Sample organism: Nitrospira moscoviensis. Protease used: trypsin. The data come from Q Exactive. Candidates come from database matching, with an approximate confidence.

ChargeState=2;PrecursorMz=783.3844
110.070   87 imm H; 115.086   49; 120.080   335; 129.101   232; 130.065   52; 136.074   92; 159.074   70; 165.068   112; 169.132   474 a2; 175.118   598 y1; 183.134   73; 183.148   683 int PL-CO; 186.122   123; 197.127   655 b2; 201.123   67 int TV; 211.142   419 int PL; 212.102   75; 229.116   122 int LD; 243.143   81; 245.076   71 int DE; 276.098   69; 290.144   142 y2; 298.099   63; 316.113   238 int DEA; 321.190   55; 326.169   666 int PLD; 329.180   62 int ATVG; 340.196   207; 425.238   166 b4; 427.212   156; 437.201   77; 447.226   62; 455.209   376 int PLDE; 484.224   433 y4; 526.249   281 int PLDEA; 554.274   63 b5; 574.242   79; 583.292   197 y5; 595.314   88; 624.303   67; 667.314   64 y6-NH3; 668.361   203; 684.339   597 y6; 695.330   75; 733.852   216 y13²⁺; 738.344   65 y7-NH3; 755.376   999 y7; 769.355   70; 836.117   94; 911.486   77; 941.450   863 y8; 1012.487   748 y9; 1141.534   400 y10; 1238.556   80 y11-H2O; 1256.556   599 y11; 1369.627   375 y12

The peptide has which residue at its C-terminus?
Residue: arginine (R).

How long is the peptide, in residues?
Peptide length = 14 residues.

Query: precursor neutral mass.
Neutral mass = 2 × (m/z − 1.00728) = 1564.754 Da.

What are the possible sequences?
1. VPLDEAWATVGHDR 0.99

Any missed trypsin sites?
Zero.

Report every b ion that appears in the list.
b2, b4 and b5.

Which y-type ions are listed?
y1, y2, y4, y5, y6, y7, y8, y9, y10, y11, y12 and y13.

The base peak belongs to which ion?
m/z 755.376 is identified as y7, representing the last 7 residues (ATVGHDR), charge 1+.